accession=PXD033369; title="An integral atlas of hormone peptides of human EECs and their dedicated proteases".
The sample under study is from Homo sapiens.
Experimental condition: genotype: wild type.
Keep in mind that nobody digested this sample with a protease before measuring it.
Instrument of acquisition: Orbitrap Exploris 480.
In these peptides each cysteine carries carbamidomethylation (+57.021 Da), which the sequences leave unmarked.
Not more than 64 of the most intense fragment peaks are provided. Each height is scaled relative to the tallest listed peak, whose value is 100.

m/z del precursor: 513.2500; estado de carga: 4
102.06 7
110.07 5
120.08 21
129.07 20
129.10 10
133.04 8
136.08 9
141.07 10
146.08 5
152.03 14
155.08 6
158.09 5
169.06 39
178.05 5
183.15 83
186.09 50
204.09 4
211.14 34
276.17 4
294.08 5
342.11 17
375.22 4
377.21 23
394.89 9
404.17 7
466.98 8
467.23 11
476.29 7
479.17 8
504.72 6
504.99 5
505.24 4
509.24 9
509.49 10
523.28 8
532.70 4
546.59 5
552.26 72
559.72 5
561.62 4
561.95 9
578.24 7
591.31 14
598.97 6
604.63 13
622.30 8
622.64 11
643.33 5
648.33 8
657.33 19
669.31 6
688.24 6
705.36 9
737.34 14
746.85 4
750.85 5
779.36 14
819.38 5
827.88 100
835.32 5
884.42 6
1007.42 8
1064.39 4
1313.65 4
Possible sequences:
#1 GQPLPGYTTKGKEDVHCY [99%]
Molecular formula: C90H136N24O29S
Precursor error: +4.1 ppm
Explained intensity: 60%
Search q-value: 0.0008
Organism: Homo sapiens
Residues whose order the peaks leave open: G1-Q2, T8-K10, G11-D14, C17-Y18
What each peak is: imm E (102.06); imm H (110.07); imm C(cam) (133.04); imm Y (136.08); int. PG (155.08); a2 (158.09); b2-NH3 (169.06); int. PL-CO (183.15); b2 (186.09); int. PL (211.14); y2 (342.11); y16++++ (466.98); y16++++ isotope (467.23); y3 (479.17); y14+++ (552.26); y4 (578.24); y16+++ (622.30); y11++ (669.31); y12++ (750.85); y13++ (779.36); y14-NH3++ (819.38); y14++ (827.88); y15++ (884.42); y8 (1007.42)